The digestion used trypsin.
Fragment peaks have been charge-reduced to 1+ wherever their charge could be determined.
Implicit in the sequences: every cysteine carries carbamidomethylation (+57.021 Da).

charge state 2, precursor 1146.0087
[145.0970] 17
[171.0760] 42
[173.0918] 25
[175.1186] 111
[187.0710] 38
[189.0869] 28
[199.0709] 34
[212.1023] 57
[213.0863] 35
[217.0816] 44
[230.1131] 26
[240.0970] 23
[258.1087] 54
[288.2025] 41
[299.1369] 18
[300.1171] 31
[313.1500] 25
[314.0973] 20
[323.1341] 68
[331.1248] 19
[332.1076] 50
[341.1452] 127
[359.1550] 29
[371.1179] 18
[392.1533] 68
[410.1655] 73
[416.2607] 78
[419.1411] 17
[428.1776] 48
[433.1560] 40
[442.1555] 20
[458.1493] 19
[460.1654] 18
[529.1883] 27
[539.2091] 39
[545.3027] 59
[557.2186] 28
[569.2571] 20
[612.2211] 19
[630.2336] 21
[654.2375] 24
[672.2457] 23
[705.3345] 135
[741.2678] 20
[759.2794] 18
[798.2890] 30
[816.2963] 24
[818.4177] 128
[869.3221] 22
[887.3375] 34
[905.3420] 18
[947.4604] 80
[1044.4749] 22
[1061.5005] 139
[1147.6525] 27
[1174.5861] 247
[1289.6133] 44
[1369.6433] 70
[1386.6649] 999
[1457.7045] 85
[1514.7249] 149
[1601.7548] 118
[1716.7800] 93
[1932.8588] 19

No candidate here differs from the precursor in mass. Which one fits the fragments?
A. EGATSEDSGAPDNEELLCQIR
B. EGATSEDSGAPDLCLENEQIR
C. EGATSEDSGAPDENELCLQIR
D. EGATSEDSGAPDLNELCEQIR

EGATSEDSGAPDLNELCEQIR, candidate D. Looking at matched b and y ions, we get 15 for A, 17 for B, 15 for C and 20 for D.

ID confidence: 0.99
Annotation: 175.1186 (y1+ +R) | 288.2025 (y2+ +I) | 416.2607 (y3+ +Q) | 545.3027 (y4+ +E) | 705.3345 (y5+ +C) | 818.4177 (y6+ +L) | 947.4604 (y7+ +E) | 1061.5005 (y8+ +N) | 1174.5861 (y9+ +L) | 1289.6133 (y10+ +D) | 1386.6649 (y11+ +P) | 1457.7045 (y12+ +A) | 1514.7249 (y13+ +G) | 1601.7548 (y14+ +S) | 1716.7800 (y15+ +D) | 1932.8588 (y17+ +SE) | 187.0710 (b2+ +EG) | 258.1087 (b3+ +A) | 359.1550 (b4+ +T) | 905.3420 (b10+) | 1044.4749 (y8-NH3+) | 1369.6433 (y11-NH3+) | 240.0970 (b3-H2O+) | 341.1452 (b4-H2O+) | 428.1776 (b5-H2O+) | 557.2186 (b6-H2O+) | 672.2457 (b7-H2O+) | 759.2794 (b8-H2O+) | 816.2963 (b9-H2O+) | 887.3375 (b10-H2O+) | 230.1131 (a3+) | 145.0970 (internal AT-CO) | 171.0760 (internal TS-H2O) | 173.0918 (internal AT) | 189.0869 (internal TS) | 199.0709 (internal SE-H2O) | 213.0863 (internal PD) | 217.0816 (internal SE) | 313.1500 (internal SGAP) | 314.0973 (internal SED-H2O) | 331.1248 (internal DSGA) | 332.1076 (internal SED) | 419.1411 (internal SEDS) | 433.1560 (internal TSED) | 569.2571 (internal PDLNE)